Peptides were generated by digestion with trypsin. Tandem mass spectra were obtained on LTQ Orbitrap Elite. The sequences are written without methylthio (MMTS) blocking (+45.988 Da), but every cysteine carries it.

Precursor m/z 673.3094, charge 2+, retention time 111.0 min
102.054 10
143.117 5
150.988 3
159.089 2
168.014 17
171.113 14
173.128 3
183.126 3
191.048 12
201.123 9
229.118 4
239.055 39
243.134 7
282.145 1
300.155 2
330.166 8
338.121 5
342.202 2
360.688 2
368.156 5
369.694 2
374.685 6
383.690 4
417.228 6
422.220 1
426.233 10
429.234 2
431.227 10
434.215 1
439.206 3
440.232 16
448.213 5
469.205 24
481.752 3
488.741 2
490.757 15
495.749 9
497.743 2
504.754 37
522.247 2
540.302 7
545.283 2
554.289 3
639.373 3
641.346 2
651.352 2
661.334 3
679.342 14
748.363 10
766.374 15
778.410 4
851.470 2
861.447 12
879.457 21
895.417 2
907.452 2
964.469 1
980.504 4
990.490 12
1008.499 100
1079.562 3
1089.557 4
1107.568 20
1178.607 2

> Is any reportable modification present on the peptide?
None to report.

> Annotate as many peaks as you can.
y1 (168.014), y2 (239.055), y3 (338.121), b3 (368.156), b4 (469.205), b6 (679.342), b7 (766.374), b7²⁺ (383.690), b8 (879.457), b8²⁺ (440.232), b9 (1008.499), b9²⁺ (504.754), b10 (1107.568), b10²⁺ (554.289), b11 (1178.607), b6-H2O (661.334), b7-H2O (748.363), b7-H2O²⁺ (374.685), b8-H2O (861.447), b8-H2O²⁺ (431.227), b9-H2O (990.490), b9-H2O²⁺ (495.749), b10-H2O (1089.557), b10-H2O²⁺ (545.283), a9 (980.504), internal VA-CO (143.117), internal VA (171.113), internal IS-CO (173.128), internal IS (201.123), internal EV (229.118), internal LE (243.134), internal EVA-H2O (282.145), internal EVA (300.155), internal SLE (330.166), internal LEV (342.202), internal SLEV (429.234), internal PISLE (540.302), internal PISLEV (639.373), imm(E) (102.054)

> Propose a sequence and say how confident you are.
1. TEHTPISLEVAC | 99%

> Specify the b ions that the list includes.
b3, b4, b6, b7, b8, b9, b10 and b11.

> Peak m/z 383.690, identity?
The signal at m/z 383.690 corresponds to b7²⁺, namely the first 7 residues (TEHTPIS), charge 2+.